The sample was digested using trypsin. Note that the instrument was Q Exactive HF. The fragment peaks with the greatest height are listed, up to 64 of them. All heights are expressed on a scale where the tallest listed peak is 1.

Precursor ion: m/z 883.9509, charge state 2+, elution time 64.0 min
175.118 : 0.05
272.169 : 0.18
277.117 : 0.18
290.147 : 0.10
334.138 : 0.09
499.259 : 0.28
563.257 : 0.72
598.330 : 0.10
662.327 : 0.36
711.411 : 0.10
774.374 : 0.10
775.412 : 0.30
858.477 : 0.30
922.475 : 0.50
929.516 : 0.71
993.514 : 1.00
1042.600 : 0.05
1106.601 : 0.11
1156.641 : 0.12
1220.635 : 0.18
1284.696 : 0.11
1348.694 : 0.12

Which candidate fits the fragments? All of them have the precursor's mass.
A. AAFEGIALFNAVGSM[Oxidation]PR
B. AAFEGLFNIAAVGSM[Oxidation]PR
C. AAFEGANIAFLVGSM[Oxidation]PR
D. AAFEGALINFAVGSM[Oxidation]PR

C
Compare the matched b and y ions: 6 for A, 6 for B, 12 for C and 7 for D.

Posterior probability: 0.99
Labelled peaks: 993.514 y9; 563.257 y5; 929.516 y9-CH4SO; 922.475 y8; 662.327 y6; 775.412 y7; 858.477 y8-CH4SO; 499.259 y5-CH4SO; 272.169 y2; 277.117 FE internal; 1220.635 y11; 1156.641 y11-CH4SO; 1348.694 b14; 1284.696 y13-CH4SO; 1106.601 y10; 598.330 y6-CH4SO; 290.147 b3; 774.374 b8; 711.411 y7-CH4SO; 334.138 FEG internal; 1042.600 y10-CH4SO; 175.118 y1